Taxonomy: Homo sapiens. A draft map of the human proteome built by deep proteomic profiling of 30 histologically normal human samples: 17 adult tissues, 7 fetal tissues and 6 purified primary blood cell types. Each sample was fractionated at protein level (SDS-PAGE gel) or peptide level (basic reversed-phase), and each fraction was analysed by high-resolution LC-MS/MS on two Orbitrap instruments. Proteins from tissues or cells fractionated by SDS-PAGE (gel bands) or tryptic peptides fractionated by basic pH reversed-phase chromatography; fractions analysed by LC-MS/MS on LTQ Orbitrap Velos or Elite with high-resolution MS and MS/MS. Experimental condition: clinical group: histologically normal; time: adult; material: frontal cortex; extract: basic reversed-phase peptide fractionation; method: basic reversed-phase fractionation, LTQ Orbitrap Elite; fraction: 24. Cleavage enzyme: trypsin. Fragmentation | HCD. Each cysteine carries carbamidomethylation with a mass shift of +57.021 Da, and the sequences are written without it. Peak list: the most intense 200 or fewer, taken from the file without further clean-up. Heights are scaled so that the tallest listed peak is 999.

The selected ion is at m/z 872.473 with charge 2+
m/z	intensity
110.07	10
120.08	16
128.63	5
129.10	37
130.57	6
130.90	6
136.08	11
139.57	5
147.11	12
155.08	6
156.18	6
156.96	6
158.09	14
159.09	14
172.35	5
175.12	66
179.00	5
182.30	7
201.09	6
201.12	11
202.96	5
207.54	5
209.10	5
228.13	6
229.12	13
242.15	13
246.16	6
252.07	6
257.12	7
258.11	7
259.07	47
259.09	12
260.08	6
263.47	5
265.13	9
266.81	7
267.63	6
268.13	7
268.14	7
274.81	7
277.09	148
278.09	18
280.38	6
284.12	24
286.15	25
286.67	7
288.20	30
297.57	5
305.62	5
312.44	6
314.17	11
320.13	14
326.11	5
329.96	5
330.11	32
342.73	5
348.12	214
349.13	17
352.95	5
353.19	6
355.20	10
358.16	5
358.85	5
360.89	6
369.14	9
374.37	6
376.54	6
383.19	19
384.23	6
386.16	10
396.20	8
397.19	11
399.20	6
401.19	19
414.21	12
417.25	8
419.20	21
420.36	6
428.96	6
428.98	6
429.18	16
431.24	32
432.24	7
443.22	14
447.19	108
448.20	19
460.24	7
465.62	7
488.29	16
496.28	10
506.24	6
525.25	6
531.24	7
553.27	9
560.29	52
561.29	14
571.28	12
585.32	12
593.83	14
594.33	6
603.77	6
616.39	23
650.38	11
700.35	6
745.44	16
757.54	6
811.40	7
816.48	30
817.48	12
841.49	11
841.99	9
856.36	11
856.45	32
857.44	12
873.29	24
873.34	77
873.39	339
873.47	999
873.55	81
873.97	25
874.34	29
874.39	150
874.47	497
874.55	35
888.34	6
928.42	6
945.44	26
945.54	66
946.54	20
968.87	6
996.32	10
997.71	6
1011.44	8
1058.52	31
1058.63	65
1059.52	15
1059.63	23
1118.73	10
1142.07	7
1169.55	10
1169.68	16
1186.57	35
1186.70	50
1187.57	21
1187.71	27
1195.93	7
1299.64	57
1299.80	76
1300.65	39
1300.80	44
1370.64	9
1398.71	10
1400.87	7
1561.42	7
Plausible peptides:
1. [Acetyl]-TMAVLQIEAEKAELR [fairly high, 90%]
Molecular formula: C75H130N20O25S
Calculated mass: 1742.9237 Da
Backbone bonds with an ion: 8 of 14
Source protein: NADH dehydrogenase [ubiquinone] 1 beta subcomplex subunit 5, mitochondrial (NDUFB5, O43674)
Protein positions: 136-150
Protein's organism: Homo sapiens
Observed mass: 1742.931 Da
Stretches of unproven order: T1-V4, Q6-A9
Matched peaks: 175.12 (y1); 288.20 (y2); 616.39 (y5); 745.44 (y6); 488.29 (y4); 593.83 (y10²⁺); 158.09 (y1-NH3); 585.32 (y10-NH3²⁺); 650.38 (y11²⁺); 417.25 (y3); 594.33 (y10²⁺ 13C)